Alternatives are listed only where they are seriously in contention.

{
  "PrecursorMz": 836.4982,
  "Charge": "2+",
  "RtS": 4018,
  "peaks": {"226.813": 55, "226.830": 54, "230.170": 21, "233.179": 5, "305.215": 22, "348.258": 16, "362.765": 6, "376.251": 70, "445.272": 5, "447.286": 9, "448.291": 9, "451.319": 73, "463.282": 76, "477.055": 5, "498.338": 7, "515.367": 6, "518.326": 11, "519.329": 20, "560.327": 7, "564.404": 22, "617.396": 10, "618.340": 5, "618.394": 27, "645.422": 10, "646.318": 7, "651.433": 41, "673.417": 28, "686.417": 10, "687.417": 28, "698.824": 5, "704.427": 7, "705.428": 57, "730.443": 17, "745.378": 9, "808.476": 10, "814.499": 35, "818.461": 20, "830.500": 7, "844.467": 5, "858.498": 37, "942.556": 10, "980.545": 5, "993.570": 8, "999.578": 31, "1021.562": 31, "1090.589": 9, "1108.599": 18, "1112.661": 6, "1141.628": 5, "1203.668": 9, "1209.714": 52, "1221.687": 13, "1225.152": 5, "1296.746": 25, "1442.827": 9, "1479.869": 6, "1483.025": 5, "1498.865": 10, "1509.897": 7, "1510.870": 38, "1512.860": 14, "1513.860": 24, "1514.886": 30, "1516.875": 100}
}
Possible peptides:
1. [+304.2071]-ASPLGQYSLK[+304.2071] (0.99)
Modifications: a TMTpro tag on the N-terminus and a TMTpro tag on K10
Chemical formula: C64[13C]14H128N14[15N]4O21
Precursor error: -2.0 ppm
Explained intensity: 50%
Bonds covered: 9 of 9
Measured neutral mass: 1670.982 Da
Order taken from the database: none
Interpreted peaks: 305.22: cleaved tag; 348.26: a1; 376.25: b1; 445.27: b2-H2O; 451.32: y1; 463.28: b2; 564.40: y2; 645.42: a4; 646.32: internal PLGQYS; 651.43: y3; 673.42: b4; 730.44: b5; 814.50: y4; 830.50: a6; 858.50: b6; 942.56: y5; 993.57: a7; 999.58: y6; 1021.56: b7; 1090.59: b8-H2O; 1108.60: b8; 1112.66: y7; 1203.67: b9-H2O; 1209.71: y8; 1221.69: b9; 1296.75: y9

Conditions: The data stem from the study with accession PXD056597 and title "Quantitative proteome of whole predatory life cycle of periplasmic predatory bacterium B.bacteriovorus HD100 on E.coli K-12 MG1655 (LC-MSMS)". Material from Bdellovibrio bacteriovorus HD100 was analysed. Experimental condition: strain: HD100 and K-12 MG1655; material: cell pellet; genotype: wild type; medium: Ca/HEPES buffer. Proteins were cut into peptides with trypsin. MS instrument: Orbitrap Fusion Lumos.